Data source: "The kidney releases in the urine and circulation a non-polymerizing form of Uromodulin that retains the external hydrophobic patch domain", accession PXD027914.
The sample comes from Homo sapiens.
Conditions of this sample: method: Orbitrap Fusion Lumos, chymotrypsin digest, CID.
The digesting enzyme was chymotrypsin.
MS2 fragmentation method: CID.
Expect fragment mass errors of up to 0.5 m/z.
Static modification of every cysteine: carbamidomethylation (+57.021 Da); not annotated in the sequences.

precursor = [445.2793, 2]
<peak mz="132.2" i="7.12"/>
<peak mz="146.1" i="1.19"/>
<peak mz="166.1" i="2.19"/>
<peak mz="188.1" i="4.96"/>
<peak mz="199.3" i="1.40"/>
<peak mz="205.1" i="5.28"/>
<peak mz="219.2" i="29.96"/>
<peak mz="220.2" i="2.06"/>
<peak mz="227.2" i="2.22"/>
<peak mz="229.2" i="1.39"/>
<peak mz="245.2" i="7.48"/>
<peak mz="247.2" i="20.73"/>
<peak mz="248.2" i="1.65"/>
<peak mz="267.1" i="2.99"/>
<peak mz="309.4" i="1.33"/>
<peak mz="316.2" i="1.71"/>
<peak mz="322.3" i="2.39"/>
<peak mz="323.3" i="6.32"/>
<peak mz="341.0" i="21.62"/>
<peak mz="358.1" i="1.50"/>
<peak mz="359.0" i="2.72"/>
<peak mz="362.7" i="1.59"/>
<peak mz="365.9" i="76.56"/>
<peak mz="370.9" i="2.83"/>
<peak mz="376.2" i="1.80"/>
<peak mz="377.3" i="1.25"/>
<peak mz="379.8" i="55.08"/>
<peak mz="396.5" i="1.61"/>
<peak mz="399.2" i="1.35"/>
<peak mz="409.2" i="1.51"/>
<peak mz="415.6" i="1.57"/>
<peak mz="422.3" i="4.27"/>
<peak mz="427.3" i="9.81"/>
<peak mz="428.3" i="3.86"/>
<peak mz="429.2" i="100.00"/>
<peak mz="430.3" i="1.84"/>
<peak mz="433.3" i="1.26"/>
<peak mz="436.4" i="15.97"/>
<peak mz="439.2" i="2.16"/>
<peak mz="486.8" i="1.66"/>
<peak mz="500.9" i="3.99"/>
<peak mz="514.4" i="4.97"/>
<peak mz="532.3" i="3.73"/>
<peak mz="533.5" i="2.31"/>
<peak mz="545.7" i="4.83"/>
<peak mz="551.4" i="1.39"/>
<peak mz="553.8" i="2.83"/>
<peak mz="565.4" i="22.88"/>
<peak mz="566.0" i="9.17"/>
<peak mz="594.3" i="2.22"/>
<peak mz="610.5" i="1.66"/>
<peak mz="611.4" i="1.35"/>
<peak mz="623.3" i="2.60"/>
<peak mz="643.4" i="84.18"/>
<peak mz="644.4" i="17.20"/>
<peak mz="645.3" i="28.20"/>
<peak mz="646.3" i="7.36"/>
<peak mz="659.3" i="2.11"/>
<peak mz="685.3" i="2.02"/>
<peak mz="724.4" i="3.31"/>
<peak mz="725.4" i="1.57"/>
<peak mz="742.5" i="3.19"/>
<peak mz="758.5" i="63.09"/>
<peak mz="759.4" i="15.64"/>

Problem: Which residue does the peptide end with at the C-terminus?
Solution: Leucine or isoleucine [L/I].

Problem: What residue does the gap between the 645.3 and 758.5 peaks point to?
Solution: Here the gap is 113.2, a match for leucine or isoleucine (L/I) with its residue mass of 113.1.

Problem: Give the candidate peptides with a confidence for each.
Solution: FVERIIL
How sure: 99%

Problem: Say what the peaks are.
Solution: y1 = 132.2 | y2 = 245.2 | y5 = 643.4 | y5++ = 322.3 | y6 = 742.5 | b2 = 247.2 | b4 = 532.3 | b5 = 645.3 | b6 = 758.5 | b6++ = 379.8 | y2-H2O = 227.2 | y6-H2O = 724.4 | a2 = 219.2 | precursor-H2O++ = 436.4 | y5 iso1 = 644.4 | b5 iso1 = 646.3 | b6 iso1 = 759.4